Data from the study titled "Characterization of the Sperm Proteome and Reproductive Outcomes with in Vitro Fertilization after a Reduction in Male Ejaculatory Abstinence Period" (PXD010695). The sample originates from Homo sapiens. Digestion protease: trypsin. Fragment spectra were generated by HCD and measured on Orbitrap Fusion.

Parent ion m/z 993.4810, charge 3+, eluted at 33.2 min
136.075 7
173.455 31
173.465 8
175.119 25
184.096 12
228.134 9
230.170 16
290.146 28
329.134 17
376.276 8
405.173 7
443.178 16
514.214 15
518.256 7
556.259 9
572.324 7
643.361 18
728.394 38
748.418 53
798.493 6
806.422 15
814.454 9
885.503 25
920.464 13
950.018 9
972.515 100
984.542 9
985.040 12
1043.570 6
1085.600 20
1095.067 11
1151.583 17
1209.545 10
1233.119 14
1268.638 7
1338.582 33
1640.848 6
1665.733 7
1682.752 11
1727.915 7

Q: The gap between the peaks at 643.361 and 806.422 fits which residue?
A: The separation is 163.061, consistent with tyrosine (Y) at residue mass 163.063.

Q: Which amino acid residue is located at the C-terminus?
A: R, that is, arginine.

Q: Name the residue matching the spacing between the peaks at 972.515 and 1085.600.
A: A gap of 113.085 fits leucine or isoleucine (L/I), residue mass 113.084.

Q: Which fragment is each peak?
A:
y1 +R: 175.119
y2 +D: 290.146
y3 +D: 405.173
y4 +I: 518.256
y6 +PI: 728.394
y8 +PF: 972.515
y9 +L: 1085.600
y13: 1640.848
b3 +(+229.16)-DIN: 572.324
b4 +A: 643.361
b5 +Y: 806.422
b6 +N: 920.464
b8 +C(+57.02)E: 1209.545
b9 +E: 1338.582
b12 +PTE: 1665.733
internal IN: 228.134
internal PTEK(+100.02): 556.259
Imm-Y: 136.075
tag ion: 230.170

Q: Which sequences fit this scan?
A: (+229.16)-DINAYNC(+57.02)EEPTEK(+100.02)LPFPIIDDR (0.90)

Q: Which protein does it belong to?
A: Peroxiredoxin-6 (PRDX6, P30041), residues 85 to 106.

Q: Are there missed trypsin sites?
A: None.